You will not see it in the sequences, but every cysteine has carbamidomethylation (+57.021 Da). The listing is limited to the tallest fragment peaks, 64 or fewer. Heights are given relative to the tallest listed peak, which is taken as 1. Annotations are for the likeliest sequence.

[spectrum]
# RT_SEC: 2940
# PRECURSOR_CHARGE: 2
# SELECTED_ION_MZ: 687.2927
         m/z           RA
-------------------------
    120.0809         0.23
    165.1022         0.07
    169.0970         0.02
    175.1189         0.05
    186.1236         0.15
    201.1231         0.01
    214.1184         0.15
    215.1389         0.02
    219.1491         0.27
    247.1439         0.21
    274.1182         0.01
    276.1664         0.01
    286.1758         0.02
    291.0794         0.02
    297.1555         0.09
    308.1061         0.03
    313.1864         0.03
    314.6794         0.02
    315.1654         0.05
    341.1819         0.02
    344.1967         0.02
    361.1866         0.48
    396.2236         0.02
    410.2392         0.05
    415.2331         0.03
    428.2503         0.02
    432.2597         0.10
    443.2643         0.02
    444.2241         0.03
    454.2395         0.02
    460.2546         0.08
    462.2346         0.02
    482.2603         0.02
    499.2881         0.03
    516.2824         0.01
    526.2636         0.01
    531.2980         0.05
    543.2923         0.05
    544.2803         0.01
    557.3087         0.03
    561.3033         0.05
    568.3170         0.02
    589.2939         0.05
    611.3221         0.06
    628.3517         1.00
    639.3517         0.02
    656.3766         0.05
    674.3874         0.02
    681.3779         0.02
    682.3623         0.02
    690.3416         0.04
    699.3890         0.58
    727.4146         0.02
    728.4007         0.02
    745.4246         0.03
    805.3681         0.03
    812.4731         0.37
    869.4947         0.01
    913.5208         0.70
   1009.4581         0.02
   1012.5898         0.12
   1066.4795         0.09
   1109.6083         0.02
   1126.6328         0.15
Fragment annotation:
175.1189 → y1 +R
276.1664 → y2 +T
589.2939 → y5 +PSE
690.3416 → y6 +T
805.3681 → y7 +D
1009.4581 → y9 +GF
1066.4795 → y10 +G
308.1061 → b2 +FC
120.0809 → imm. F
Putative peptide: FCGGFDTPSETR
Match confidence: probable
Modified residues: only the fixed ones | Mass error: -0.7 ppm | Explained intensity: 9% | Cleavages seen: 7 of 11 | Order taken from the database: F1-C2, G4-F5, P8-E10

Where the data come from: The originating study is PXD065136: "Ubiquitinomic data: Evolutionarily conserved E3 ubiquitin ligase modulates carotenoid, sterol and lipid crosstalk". The sample material stems from Phaffia rhodozyma. The sample: strain: CBS 6938; genotype: wild type; material: cells; time: 12 h culture; extract: K-ε-GG ubiquitin remnant peptide enrichment. Protease: trypsin. The instrument in this experiment was Q Exactive HF-X; ions were fragmented by HCD.